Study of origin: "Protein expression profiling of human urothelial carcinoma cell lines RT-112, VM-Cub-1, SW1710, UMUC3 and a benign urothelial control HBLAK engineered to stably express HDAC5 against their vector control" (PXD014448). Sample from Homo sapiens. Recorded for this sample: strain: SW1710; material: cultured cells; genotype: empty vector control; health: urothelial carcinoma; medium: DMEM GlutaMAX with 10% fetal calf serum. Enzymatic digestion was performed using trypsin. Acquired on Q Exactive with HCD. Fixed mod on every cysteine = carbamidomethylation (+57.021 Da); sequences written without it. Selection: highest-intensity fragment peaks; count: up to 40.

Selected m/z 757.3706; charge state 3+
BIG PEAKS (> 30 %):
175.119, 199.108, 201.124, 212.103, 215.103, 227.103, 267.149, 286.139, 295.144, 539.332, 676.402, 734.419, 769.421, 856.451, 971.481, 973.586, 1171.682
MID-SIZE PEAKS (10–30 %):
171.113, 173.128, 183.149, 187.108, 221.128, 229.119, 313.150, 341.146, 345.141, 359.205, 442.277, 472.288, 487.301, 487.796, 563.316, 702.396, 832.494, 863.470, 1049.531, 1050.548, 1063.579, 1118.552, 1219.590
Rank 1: DVALSSGSACTSASLEPSYVLR, probability 0.90
PTMs: only the fixed ones
Molecular formula: C95H156N26O36S
Error: +0.2 ppm
Explained intensity: 21%
Backbone bonds with an ion: 6 of 21
Source protein: Cysteine desulfurase (NFS1, Q9Y697)
Residues: 372-393
Species: Homo sapiens
Measured neutral mass: 2269.090 Da
Residues the ladder does not order: D1-V2, L4-A13, S14-L15, P17-L21
Peaks accounted for: y1 at 175.119 | a2 at 187.108 | b2 at 215.103 | b3 at 286.139 | y6-NH3 2+ at 359.205 | y6 at 734.419 | y7 at 863.470 | y9 at 1063.579
Looks chimeric with: GGPEPTPLVQTFLR, 2+, precursor 756.42. Ions: b3 at 212.103 | b4 at 341.146 | y8 at 973.586 | y10 at 1171.682